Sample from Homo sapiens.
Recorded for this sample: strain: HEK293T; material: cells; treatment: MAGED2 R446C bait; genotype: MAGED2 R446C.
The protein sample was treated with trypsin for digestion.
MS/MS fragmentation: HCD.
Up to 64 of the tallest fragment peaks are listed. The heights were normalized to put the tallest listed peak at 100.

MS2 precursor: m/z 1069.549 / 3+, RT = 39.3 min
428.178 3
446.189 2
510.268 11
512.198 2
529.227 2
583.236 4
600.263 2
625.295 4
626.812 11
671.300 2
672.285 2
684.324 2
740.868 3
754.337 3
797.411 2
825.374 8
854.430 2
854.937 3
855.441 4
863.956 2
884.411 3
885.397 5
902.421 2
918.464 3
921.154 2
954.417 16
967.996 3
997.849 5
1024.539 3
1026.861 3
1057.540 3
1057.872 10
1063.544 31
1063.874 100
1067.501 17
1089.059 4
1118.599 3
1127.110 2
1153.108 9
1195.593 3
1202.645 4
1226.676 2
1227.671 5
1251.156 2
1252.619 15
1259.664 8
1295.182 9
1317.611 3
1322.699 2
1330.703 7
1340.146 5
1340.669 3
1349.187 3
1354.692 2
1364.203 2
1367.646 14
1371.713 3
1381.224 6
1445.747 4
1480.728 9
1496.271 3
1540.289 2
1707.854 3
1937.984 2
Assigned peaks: b4-H2O (428.178), b4 (446.189), y4 (510.268), b5-H2O (529.227), b6-H2O (600.263), y5 (625.295), y11++ (626.812), b7-H2O (671.300), b7-NH3 (672.285), y12++ (684.324), y13++ (740.868), y6 (754.337), y14++ (797.411), y7 (825.374), y15++ (854.430), y15++ M+1 (854.937), b16-NH3++ (855.441), b16++ (863.956), b9-H2O (884.411), b9-NH3 (885.397), b9 (902.421), y16++ (918.464), y8 (954.417), y17++ (967.996), y27+++ (997.849), y18++ (1024.539), y28+++ (1026.861), parent-H2O+++ (1063.544), parent-NH3+++ (1063.874), y9 (1067.501), y19++ (1089.059), b21-NH3++ (1118.599), b21++ (1127.110), y20++ (1153.108), y10 (1195.593), y21++ (1202.645), y22-NH3++ (1251.156), y11 (1252.619), y22++ (1259.664), y23++ (1295.182), y24++ (1330.703), b25-NH3++ (1340.669), b25++ (1349.187), b13-NH3 (1354.692), y12 (1367.646), b13 (1371.713), y25++ (1381.224), y26++ (1445.747), y13 (1480.728), y27++ (1496.271), y15 (1707.854), b18-NH3 (1937.984)
Peptide call: QSTETAANVKELVQNLLDGKIEAEDFTSR
Chance of being right: 0.99
PTMs: none
Elemental formula: C136H224N38O51
Calculated mass: 3205.6103 Da
Cleavages seen: 25 of 28
Protein match: Transcription initiation factor TFIID subunit 4 (TAF4, O00268)
Location: 612-640
Protein's organism: Homo sapiens